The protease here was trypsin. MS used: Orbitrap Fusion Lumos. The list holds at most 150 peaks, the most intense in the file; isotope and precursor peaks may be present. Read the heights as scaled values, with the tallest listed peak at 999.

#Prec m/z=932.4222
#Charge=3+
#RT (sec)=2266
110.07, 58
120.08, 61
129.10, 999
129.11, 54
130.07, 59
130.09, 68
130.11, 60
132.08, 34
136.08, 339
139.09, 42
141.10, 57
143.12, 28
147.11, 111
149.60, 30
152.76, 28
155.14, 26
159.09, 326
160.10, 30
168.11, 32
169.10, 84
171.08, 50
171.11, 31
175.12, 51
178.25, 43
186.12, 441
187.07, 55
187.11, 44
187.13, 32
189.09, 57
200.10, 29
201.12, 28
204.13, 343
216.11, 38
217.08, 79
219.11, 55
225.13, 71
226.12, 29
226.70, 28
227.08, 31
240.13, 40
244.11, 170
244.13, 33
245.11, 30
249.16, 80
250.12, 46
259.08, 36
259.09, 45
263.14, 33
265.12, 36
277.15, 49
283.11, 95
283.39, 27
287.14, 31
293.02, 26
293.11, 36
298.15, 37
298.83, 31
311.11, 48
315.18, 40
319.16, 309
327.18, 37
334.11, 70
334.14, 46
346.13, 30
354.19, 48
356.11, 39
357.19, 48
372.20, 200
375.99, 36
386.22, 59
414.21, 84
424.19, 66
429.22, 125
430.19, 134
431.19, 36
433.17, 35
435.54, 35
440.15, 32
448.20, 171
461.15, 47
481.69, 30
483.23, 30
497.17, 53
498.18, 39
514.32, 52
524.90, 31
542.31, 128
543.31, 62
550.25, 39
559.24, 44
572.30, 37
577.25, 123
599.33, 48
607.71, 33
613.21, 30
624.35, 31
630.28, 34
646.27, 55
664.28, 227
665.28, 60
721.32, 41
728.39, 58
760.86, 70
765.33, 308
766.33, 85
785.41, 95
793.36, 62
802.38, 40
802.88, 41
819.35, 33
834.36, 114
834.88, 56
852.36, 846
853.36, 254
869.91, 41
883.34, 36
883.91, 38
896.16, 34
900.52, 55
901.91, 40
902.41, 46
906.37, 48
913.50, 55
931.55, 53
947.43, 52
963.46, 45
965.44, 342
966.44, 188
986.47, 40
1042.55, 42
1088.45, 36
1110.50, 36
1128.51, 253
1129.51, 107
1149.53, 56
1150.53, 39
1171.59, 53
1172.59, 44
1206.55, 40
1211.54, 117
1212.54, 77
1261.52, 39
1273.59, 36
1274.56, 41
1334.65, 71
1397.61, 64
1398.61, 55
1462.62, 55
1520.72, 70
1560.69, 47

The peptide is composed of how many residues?
24 residues in total.

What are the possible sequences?
GKWGLGWKEEYGEM(ox)YLSTSEEDGK, 99%

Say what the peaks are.
129.10 → y1-H2O+
852.36 → y8+
186.12 → b2+
204.13 → y2+
965.44 → y9+
136.08 → imm Y
159.09 → imm W
319.16 → y3+
765.33 → y7+
853.36 → y8+ M+1
1128.51 → y10+
664.28 → y6+
372.20 → b3+
966.44 → y9+ M+1
448.20 → y4+
244.11 → int. WG
430.19 → y4-H2O+
542.31 → b5+
429.22 → b4+
577.25 → y5+
1211.54 → y11-CH4SO+
834.36 → y8-H2O+
147.11 → y1+
1129.51 → y10+ M+1
283.11 → int. M(ox)Y-CO
785.41 → b7+
766.33 → y7+ M+1
169.10 → b2-NH3+
414.21 → int. WGLG
249.16 → int. YL-CO
217.08 → int. SE
1212.54 → y11-CH4SO+ M+1
1334.65 → b11+
760.86 → b13++
1520.72 → b13+
334.11 → int. GEM(ox)
130.09 → y1-NH3+
424.19 → int. M(ox)YL
1397.61 → y13-CH4SO+
543.31 → b5+ M+1
665.28 → y6+ M+1
189.09 → int. ST
187.07 → int. GE
646.27 → y6-H2O+
1398.61 → y13-CH4SO+ M+1
913.50 → b8+
1171.59 → b10+
497.17 → int. YGEM(ox)
514.32 → a5+
947.43 → y9-H2O+
171.08 → int. ST-H2O
277.15 → int. YL
354.19 → b3-H2O+
599.33 → b6+
357.19 → int. WGL
311.11 → int. M(ox)Y
461.15 → int. SEED
963.46 → b16-H2O++
259.09 → int. EE
1172.59 → b10+ M+1
559.24 → y5-H2O+
187.11 → y2-NH3+
1042.55 → b9+
315.18 → int. KW
550.25 → int. KEEY
216.11 → int. WG-CO
431.19 → y4-H2O+ M+1
1110.50 → y10-H2O+
265.12 → int. EY-CO
293.11 → int. EY
187.13 → b2+ M+1
440.15 → int. EM(ox)Y
168.11 → b2-H2O+
171.11 → int. GL
346.13 → int. SEE
245.11 → int. WG M+1
483.23 → y9++
160.10 → imm W M+1
143.12 → int. GL-CO
201.12 → int. LS

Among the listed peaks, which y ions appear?
y1, y2, y3, y4, y5, y6, y7, y8, y9 and y10.